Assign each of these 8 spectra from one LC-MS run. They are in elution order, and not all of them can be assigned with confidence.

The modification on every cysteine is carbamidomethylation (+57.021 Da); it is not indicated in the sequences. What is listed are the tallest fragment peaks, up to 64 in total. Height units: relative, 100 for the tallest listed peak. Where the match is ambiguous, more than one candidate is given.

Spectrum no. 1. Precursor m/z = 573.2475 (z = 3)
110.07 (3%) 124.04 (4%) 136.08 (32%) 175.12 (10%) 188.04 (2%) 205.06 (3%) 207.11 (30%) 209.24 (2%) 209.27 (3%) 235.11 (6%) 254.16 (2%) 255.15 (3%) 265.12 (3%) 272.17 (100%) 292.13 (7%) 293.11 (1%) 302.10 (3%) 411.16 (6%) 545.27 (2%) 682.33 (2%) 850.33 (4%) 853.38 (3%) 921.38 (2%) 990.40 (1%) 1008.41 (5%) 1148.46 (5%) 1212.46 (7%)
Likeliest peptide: AYGM[Oxidation]SAFEYHGTDPR (prob. 90%)
Precursor error: +0.3 ppm
Bonds covered: 6 of 14
Neutral mass: 1716.721 Da
Fragment annotation: 175.12 = y1+ | 272.17 = y2+ | 545.27 = y5+ | 682.33 = y6+ | 235.11 = b2+ | 292.13 = b3+ | 254.16 = y2-H2O+ | 255.15 = y2-NH3+ | 207.11 = a2+ | 205.06 = int GM[Oxidation] | 265.12 = int EY-CO | 293.11 = int EY | 411.16 = int HGTD | 110.07 = imm. H | 136.08 = imm. Y

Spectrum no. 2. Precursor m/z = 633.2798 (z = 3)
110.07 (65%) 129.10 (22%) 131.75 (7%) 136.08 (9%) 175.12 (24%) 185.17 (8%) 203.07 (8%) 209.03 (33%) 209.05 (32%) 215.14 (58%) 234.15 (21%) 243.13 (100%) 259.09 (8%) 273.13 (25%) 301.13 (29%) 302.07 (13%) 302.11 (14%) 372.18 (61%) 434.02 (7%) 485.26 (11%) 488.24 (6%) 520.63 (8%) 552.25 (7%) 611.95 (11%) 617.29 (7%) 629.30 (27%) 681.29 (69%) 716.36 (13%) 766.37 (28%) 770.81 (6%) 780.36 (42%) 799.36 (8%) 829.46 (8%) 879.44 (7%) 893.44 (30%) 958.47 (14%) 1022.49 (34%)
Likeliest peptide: HYDVNNEM[Oxidation]LHGSFYR (prob. 90%)
Precursor error: -2.0 ppm
Bonds covered: 6 of 14
Neutral mass: 1896.818 Da
Fragment annotation: 175.12 = y1+ | 485.26 = y3+ | 243.13 = y3++ | 629.30 = y5+ | 766.37 = y6+ | 879.44 = y7+ | 799.36 = y13++ | 301.13 = b2+ | 273.13 = a2+ | 611.95 = precursor-CH4SO+++ | 110.07 = imm. H | 136.08 = imm. Y
Another precursor seems to contribute: IEELVEETM[Oxidation]R/2 at m/z 632.81, with 372.18 = b3+ | 552.25 = y4+ | 681.29 = y5+ | 780.36 = y6+ | 893.44 = y7+ | 1022.49 = y8+

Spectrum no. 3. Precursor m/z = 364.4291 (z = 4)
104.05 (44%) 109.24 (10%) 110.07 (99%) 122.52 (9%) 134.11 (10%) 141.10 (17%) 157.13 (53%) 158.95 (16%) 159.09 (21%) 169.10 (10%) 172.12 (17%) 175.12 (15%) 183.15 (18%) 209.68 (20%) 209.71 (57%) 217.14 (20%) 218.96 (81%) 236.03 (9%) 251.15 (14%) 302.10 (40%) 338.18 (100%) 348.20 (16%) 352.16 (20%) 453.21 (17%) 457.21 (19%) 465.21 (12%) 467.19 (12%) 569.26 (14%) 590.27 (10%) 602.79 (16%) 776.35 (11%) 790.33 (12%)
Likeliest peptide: M[Oxidation]LAPLHWHDYR (prob. 99%)
Precursor error: -3.6 ppm
Bonds covered: 6 of 10
Neutral mass: 1453.687 Da
Fragment annotation: 175.12 = y1+ | 338.18 = y2+ | 453.21 = y3+ | 590.27 = y4+ | 776.35 = y5+ | 457.21 = y6++ | 348.20 = int PLH | 104.05 = imm. M | 110.07 = imm. H | 159.09 = imm. W

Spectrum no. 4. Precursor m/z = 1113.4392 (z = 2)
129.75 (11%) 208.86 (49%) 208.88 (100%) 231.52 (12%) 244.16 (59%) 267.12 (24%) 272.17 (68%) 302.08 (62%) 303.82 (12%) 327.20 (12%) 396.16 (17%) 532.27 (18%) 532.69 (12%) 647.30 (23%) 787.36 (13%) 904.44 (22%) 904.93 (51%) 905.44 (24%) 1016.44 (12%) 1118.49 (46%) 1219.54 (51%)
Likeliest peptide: YMTMM[Oxidation]DSMTNDELDSSNPK (prob. 50%); YMTM[Oxidation]MDSMTNDELDSSNPK (prob. 30%); YMTMMDSM[Oxidation]TNDELDSSNPK (prob. 5%)
Neutral mass: 2224.864 Da
Fragment annotation for the leading candidate: 244.16 = y2+ | 532.27 = y5+ | 647.30 = y6+ | 1118.49 = y10+ | 1219.54 = y11+ | 396.16 = b3+ | 267.12 = a2+

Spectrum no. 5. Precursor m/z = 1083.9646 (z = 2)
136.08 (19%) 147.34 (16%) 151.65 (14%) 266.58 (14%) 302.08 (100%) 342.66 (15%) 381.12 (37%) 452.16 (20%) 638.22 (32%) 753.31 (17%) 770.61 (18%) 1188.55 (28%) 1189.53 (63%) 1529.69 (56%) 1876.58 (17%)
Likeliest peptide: CGYAADPSGM[Oxidation]NYVGDVEAFK (prob. 60%); another sequence or form (prob. 40%)
Neutral mass: 2165.915 Da
Fragment annotation: 1529.69 = y14+ | 381.12 = b3+ | 452.16 = b4+ | 638.22 = b6+ | 136.08 = imm. Y

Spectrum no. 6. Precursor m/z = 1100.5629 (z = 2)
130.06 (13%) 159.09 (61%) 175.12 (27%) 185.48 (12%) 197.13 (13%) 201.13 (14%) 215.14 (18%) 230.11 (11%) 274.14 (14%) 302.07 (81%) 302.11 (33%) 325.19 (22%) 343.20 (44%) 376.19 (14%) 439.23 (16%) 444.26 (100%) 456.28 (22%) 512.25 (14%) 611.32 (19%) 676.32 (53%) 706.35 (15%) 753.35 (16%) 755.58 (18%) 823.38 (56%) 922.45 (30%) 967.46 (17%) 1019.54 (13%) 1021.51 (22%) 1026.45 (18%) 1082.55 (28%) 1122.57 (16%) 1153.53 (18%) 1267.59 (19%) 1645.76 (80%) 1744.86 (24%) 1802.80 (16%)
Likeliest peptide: ITQLVGEDYVSSINELYTR (prob. 90%)
Precursor error: +2.4 ppm
Bonds covered: 7 of 18
Neutral mass: 2199.111 Da
Fragment annotation: 175.12 = y1+ | 439.23 = y3+ | 1082.55 = y9+ | 1645.76 = y14+ | 823.38 = y14++ | 1744.86 = y15+ | 215.14 = b2+ | 343.20 = b3+ | 456.28 = b4+ | 197.13 = b2-H2O+ | 325.19 = b3-H2O+

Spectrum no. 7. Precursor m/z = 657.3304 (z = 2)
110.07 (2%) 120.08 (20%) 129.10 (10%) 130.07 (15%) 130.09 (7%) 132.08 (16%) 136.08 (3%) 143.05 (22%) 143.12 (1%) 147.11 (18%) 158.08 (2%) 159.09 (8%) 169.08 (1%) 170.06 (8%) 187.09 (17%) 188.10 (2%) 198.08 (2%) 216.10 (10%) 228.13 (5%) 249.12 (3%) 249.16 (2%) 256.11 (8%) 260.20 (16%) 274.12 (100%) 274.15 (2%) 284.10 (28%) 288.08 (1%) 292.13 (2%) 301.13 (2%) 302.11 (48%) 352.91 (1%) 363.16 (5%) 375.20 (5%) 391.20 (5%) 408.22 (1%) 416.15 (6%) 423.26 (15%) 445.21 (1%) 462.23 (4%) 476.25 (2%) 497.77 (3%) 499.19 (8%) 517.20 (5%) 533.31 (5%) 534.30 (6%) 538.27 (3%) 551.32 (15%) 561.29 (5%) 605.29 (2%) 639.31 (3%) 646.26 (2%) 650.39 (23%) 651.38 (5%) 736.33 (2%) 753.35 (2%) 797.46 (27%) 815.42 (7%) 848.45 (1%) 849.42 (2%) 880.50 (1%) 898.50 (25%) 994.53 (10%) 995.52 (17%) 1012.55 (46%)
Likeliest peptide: DWNTFVQYLK (prob. 99%)
Precursor error: +0.8 ppm
Bonds covered: 8 of 9
Neutral mass: 1312.646 Da
Fragment annotation: 147.11 = y1+ | 260.20 = y2+ | 423.26 = y3+ | 551.32 = y4+ | 650.39 = y5+ | 797.46 = y6+ | 898.50 = y7+ | 1012.55 = y8+ | 302.11 = b2+ | 416.15 = b3+ | 517.20 = b4+ | 129.10 = y1-H2O+ | 130.09 = y1-NH3+ | 533.31 = y4-H2O+ | 534.30 = y4-NH3+ | 880.50 = y7-H2O+ | 994.53 = y8-H2O+ | 995.52 = y8-NH3+ | 497.77 = y8-H2O++ | 284.10 = b2-H2O+ | 499.19 = b4-H2O+ | 646.26 = b5-H2O+ | 274.12 = a2+ | 188.10 = int NT-CO | 216.10 = int NT | 228.13 = int VQ | 249.12 = int TF | 292.13 = int QY | 301.13 = int WN | 363.16 = int NTF | 375.20 = int FVQ | 391.20 = int VQY | 462.23 = int NTFV | 476.25 = int TFVQ | 538.27 = int FVQY | 120.08 = imm. F | 136.08 = imm. Y | 159.09 = imm. W

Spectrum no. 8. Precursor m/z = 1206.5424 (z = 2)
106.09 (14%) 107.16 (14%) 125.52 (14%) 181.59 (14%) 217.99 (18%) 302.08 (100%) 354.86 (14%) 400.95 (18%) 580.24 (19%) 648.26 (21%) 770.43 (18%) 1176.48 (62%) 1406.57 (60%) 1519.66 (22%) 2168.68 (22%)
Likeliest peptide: GIFEDVTMIMVGDHGMVGTCDK (prob. 60%); another sequence or form (prob. 40%)
Neutral mass: 2411.070 Da
Fragment annotation: 580.24 = y5+ | 1176.48 = y11+ | 1406.57 = y13+ | 1519.66 = y14+

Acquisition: Sample source (organism): Arabidopsis thaliana. Sample conditions: strain: Columbia-0; genotype: wild type. Digest: trypsin. Spectra were acquired by HCD fragmentation; the instrument was Q Exactive HF.